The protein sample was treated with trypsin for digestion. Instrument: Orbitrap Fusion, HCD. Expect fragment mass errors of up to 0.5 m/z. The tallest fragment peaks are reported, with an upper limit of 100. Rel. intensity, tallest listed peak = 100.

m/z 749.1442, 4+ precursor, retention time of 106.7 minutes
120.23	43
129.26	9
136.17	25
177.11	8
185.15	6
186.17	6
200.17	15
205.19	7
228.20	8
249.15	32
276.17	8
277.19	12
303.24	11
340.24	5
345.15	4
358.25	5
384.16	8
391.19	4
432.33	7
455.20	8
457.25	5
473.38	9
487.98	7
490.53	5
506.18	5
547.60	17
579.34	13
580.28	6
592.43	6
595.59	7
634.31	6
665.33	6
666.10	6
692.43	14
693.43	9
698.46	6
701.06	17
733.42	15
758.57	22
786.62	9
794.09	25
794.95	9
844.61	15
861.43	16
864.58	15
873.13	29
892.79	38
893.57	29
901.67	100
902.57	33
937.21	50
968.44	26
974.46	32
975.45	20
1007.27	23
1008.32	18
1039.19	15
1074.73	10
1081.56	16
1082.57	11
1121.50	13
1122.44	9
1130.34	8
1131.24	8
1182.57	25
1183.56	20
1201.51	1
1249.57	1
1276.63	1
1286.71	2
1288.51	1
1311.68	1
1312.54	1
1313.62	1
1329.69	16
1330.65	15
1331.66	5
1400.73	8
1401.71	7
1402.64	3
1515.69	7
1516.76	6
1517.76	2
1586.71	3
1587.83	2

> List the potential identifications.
{"LYNDKVIAGFAGGTADAFTLFELFERK": "near certain"}

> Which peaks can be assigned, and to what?
y16++ = 901.67, y17++ = 937.21, immonium F = 120.23, b9 = 974.46, a2 = 249.15, y15++ = 873.13, y7 = 968.44, y9 = 1182.57, immonium Y = 136.17, y13++ = 794.09, y12++ = 758.57, b9 13C = 975.45, y9 13C = 1183.56, y11++ = 701.06, y10 = 1329.69, y8 = 1081.56, y10 13C = 1330.65, y14++ = 844.61, b6 = 733.42, y19++ = 1039.19, y5 = 692.43, y4 = 579.34, b10 = 1121.50, b2 = 277.19, y8 13C = 1082.57, y2 = 303.24, y20++ = 1074.73, b10 13C = 1122.44, y11 = 1400.73, y12 = 1515.69, y3 = 432.33, y11 13C = 1401.71, y10++ = 665.33, y12 13C = 1516.76, y4 13C = 580.28, b5 = 634.31, b4 = 506.18, b3 = 391.19, y13 = 1586.71, y13 13C = 1587.83, b12 = 1249.57

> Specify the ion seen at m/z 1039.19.
m/z 1039.19 is y19++: the last 19 residues (GFAGGTADAFTLFELFERK), charge 2+.

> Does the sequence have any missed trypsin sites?
2 altogether: after K5 and R26.

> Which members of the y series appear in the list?
y2, y3, y4, y5, y7, y8, y9, y10, y11, y12, y13, y14, y15, y16, y17, y19 and y20.

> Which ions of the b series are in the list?
b2, b3, b4, b5, b6, b9, b10 and b12.